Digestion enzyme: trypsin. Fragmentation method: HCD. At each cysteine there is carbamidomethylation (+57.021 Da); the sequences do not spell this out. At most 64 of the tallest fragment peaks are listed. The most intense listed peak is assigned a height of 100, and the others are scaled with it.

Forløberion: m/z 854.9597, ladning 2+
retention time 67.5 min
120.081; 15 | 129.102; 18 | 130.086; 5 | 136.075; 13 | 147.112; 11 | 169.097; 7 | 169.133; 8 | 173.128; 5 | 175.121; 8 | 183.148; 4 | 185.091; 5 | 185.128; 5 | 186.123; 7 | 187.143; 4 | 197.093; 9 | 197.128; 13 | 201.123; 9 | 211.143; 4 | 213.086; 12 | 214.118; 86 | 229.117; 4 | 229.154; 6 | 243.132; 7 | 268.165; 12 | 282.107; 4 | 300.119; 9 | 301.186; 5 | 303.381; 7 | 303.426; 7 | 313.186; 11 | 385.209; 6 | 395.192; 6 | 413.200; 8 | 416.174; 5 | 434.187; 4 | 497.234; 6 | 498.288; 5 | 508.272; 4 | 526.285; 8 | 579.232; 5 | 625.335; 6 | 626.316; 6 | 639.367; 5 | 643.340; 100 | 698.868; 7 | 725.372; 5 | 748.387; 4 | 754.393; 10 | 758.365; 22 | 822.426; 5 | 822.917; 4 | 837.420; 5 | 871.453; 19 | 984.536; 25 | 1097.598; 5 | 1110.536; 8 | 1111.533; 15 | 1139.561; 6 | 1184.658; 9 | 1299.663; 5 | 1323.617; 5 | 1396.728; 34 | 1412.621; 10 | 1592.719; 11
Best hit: VNVPDSILLDPGDNIK (99%)
Monoisotopic mass: 1707.9043 Da
Mass error: +0.3 ppm
Bonds covered: 8 of 15
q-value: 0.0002
Observed mass: 1707.905 Da
Residues whose order the peaks leave open: V1-N2, P4-D5, S6-I7, P11-I15
What each peak is: {"129.102": "y1-H2O", "130.086": "y1-NH3", "147.112": "y1", "169.133": "VP-CO internal", "173.128": "SI-CO internal", "185.091": "PD-CO internal", "186.123": "a2", "197.093": "b2-NH3", "197.128": "VP internal", "201.123": "SI internal", "213.086": "PD internal", "214.118": "b2", "229.117": "LD internal", "282.107": "PDS-H2O internal", "300.119": "PDS internal", "313.186": "b3", "413.200": "PDSI internal", "497.234": "PGDNI internal", "526.285": "PDSIL internal", "625.335": "y6-H2O", "626.316": "y6-NH3", "639.367": "PDSILL internal", "643.340": "y6", "698.868": "y13++", "758.365": "y7", "871.453": "y8", "984.536": "y9", "1184.658": "y11", "1396.728": "y13"}